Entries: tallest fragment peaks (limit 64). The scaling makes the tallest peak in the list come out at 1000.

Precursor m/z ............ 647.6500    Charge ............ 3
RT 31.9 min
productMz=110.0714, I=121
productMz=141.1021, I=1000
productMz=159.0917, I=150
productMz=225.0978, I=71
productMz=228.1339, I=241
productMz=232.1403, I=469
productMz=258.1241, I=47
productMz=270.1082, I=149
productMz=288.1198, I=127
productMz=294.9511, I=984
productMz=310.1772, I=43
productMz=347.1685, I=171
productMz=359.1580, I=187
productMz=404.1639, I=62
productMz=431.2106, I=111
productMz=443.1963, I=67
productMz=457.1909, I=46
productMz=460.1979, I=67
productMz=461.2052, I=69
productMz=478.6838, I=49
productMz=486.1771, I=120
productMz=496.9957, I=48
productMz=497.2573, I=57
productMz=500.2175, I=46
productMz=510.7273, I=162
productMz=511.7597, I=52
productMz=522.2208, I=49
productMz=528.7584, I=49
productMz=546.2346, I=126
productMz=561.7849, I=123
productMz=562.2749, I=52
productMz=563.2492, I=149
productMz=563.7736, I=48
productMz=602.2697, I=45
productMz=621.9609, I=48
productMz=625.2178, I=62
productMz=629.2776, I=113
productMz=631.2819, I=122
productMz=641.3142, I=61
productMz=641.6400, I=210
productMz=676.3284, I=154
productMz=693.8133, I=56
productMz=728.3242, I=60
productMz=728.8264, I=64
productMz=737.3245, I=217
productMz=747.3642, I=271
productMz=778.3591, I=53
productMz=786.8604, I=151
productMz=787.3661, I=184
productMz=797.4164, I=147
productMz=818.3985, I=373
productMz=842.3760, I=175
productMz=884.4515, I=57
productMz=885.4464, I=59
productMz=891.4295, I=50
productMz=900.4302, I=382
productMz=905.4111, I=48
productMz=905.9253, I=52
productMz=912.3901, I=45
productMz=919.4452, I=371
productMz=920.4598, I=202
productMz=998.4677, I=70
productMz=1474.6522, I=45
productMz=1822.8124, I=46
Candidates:
1) (ac)-VVQVSAGDSHTAALTDDGR 99%
Modifications: acetylation on the N-terminus
Precursor mass error: +2.4 ppm
Explained intensity: 41%
Protein: Regulator of chromosome condensation (RCC1, P18754)
Species: Homo sapiens
Labelled peaks: 232.1403 y2, 900.4302 y18^2, 818.3985 y8, 919.4452 y9, 747.3642 y7, 737.3245 y15^2, 641.6400 precursor-H2O^3, 787.3661 y16^2+i, 842.3760 y17-NH3^2, 347.1685 y3, 676.3284 y6, 786.8604 y16^2, 563.2492 y5, 110.0714 immonium H, 728.8264 y15-NH3^2, 728.3242 y15-H2O^2, 885.4464 b9, 693.8133 y14^2, 778.3591 y16-NH3^2, 562.2749 b11^2, 891.4295 y18-H2O^2, 528.7584 y10^2

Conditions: The material is from Homo sapiens. Protease: trypsin. Dissociation method: HCD.